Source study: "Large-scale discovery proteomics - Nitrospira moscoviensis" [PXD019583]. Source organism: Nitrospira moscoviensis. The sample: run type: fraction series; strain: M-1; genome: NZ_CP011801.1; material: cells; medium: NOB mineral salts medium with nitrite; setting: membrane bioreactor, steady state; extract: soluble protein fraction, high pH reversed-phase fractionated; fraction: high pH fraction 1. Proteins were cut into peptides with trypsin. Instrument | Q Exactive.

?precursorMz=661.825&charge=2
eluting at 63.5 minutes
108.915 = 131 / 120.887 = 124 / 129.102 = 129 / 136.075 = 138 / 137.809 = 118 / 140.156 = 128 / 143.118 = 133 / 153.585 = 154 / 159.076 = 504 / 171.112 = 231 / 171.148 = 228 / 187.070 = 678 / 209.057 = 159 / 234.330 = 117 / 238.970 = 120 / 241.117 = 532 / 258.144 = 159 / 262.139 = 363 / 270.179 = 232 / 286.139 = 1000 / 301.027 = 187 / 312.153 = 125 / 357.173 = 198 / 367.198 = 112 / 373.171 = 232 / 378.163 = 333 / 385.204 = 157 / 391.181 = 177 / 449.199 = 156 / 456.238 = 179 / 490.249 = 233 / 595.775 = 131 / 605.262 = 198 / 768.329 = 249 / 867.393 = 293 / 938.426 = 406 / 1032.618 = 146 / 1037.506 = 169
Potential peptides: {"N(deam)AVVAVYDVEDK": "98%"}
Bonds covered: 9 of 11; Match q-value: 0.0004; Measured neutral mass: 1321.635 Da; Order not shown by the fragments: N1-A2, D11-K12
Fragment matches: 129.102 (y1-H2O); 136.075 (imm. Y); 143.118 (int(AV-CO)); 159.076 (a2); 171.112 (int(AV)); 187.070 (b2); 258.144 (a3); 262.139 (y2); 270.179 (int(AVV)); 286.139 (b3); 367.198 (b4-H2O); 373.171 (y3-H2O); 378.163 (int(VYD)); 385.204 (b4); 391.181 (y3); 449.199 (int(AVYD)); 456.238 (b5); 490.249 (y4); 605.262 (y5); 768.329 (y6); 867.393 (y7); 938.426 (y8); 1037.506 (y9)